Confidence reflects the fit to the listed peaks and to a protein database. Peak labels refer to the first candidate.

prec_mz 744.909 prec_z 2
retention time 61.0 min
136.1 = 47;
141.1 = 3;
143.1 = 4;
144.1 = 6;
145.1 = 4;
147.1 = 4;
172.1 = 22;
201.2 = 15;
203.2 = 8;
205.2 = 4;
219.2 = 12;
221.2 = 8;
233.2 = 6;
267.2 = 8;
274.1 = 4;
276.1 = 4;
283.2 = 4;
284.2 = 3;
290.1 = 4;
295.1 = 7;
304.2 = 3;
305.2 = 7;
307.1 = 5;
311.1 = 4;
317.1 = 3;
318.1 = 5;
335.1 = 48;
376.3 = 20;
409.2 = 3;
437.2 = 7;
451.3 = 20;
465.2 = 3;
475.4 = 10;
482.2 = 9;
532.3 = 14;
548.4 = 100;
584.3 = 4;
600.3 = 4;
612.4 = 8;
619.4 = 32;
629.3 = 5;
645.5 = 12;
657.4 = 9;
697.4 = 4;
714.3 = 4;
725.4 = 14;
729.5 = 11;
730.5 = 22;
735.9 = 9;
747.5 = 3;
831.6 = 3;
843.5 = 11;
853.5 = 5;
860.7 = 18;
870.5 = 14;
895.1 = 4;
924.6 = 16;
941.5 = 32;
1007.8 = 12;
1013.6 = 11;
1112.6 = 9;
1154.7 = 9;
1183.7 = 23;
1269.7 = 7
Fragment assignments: 451.3 y1 +K[iTRAQ8plex], 548.4 y2 +P, 619.4 y3 +A, 747.5 y4 +Q, 860.7 y5 +I, 1007.8 y6 +F, 1154.7 y7 +F, 172.1 b2 +NG, 335.1 b3 +Y, 482.2 b4 +F, 629.3 b5 +F, 870.5 b7 +IQ, 941.5 b8 +A, 729.5 y4-18, 730.5 y4-17, 843.5 y5-17, 317.1 b3-18, 318.1 b3-17, 465.2 b4-17, 612.4 b5-17, 725.4 b6-17, 853.5 b7-17, 144.1 a2, 307.1 a3, 735.9 precursor-18^2+, 136.1 immonium Y
Proposed sequence: NGYFFIQAPK[iTRAQ8plex]
Confidence: 0.99
Mods: an iTRAQ 8-plex tag on K10; Elemental formula: C65[13C]7H105N16[15N]O17; Calculated monoisotopic mass: 1487.8080 Da; Intensity explained: 63%; Cleavages seen: 8 of 9

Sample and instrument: The sample was prepared from Vitis vinifera. Sample conditions: strain: 41B embryogenic cell line; material: nuclei of embryogenic suspension cells; medium: half-strength MS medium with glycerol, maltose and naphthoxyacetic acid; extract: NaCl fraction (nucleosolic proteins); itraq mix: wild type (4 channels) and VvMSA-RNAi (4 channels). Protein cleavage by trypsin. MS/MS acquired on LTQ Orbitrap Velos. Fragments were measured at unit resolution, so match them within 0.5 m/z.